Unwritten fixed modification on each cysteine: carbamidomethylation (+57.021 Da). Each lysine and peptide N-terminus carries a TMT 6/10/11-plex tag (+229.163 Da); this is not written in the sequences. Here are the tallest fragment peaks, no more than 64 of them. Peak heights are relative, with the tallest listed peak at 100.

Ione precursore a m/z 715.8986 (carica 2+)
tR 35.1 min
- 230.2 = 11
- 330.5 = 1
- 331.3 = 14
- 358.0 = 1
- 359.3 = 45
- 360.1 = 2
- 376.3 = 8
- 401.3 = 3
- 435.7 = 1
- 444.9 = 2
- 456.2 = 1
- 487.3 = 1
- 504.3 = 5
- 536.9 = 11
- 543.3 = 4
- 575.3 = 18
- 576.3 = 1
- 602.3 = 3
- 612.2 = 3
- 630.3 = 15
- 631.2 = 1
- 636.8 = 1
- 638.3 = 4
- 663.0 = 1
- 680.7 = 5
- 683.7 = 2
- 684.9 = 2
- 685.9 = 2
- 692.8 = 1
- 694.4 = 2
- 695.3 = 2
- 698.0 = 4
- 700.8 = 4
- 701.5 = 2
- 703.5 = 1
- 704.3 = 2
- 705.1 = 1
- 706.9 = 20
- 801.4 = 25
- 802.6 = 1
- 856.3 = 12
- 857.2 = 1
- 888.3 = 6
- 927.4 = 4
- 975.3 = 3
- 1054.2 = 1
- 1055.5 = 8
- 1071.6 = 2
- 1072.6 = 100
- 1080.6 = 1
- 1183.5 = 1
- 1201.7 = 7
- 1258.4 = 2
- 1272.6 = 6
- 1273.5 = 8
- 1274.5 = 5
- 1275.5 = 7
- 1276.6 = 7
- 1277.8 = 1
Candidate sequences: {"EPSSPEAQK": 0.99}
Modified residues: only the fixed ones
Bonds covered: 6 of 8
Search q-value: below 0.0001
Taxon: Mus musculus
Order taken from the database: P2-S3, P5-E6
Peak assignments:
a1+ 331.3
b1+ 359.3
b1+ iso1 360.1
y1+ 376.3
y5++ 401.3
y2+ 504.3
y8++ 536.9
b3+ 543.3
y3+ 575.3
y3+ iso1 576.3
a4+ 602.3
b4-H2O+ 612.2
b4+ 630.3
b4+ iso1 631.2
parent-H2O++ 706.9
y5+ 801.4
y5+ iso1 802.6
b6+ 856.3
b6+ iso1 857.2
y6+ 888.3
b7+ 927.4
y8+ 1072.6

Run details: organism=Mus musculus. Peptides were produced with trypsin as the protease. Fragmentation | CID. Fragments were measured at unit resolution, so match them within 0.5 m/z.